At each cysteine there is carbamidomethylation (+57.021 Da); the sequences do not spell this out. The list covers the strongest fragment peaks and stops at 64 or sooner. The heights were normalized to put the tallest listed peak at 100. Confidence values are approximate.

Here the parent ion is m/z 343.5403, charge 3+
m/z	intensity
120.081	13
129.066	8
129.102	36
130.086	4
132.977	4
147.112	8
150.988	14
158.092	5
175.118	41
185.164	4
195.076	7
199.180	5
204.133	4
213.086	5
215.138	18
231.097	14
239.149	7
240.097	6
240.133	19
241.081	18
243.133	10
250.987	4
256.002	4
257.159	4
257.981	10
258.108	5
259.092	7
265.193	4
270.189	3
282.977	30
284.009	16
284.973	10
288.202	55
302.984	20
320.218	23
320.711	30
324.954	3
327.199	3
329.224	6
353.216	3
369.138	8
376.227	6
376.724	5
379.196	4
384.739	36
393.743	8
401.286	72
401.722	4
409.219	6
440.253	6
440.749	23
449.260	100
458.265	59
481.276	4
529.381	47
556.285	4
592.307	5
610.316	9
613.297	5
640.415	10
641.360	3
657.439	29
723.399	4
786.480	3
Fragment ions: 449.260 = y7-H2O++, 401.286 = y3+, 458.265 = y7++, 288.202 = y2+, 529.381 = y4+, 175.118 = y1+, 384.739 = y6-H2O++, 320.711 = y5-NH3++, 657.439 = y5+, 215.138 = a2+, 241.081 = int. EE-H2O, 231.097 = int. EE-CO, 243.133 = b2+, 640.415 = y5-NH3+, 610.316 = b5-H2O+, 393.743 = y6++, 259.092 = int. EE, 240.097 = int. EQ-H2O, 329.224 = y5++, 258.108 = int. EQ, 158.092 = y1-NH3+, 257.159 = int. QK, 265.193 = y4++, 723.399 = b6-H2O+, 270.189 = y2-H2O+, 786.480 = y6+
First choice: IEEQKLLR
Estimated confidence: high
Modified residues: none
Chemical formula: C45H81N13O14
Precursor error: -3.4 ppm
Share of listed intensity explained: 64%
Taxon: Homo sapiens
Residues the ladder does not order: none

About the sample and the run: The sample material stems from Homo sapiens. Proteins were subjected to digestion with trypsin. How were the ions fragmented? By HCD.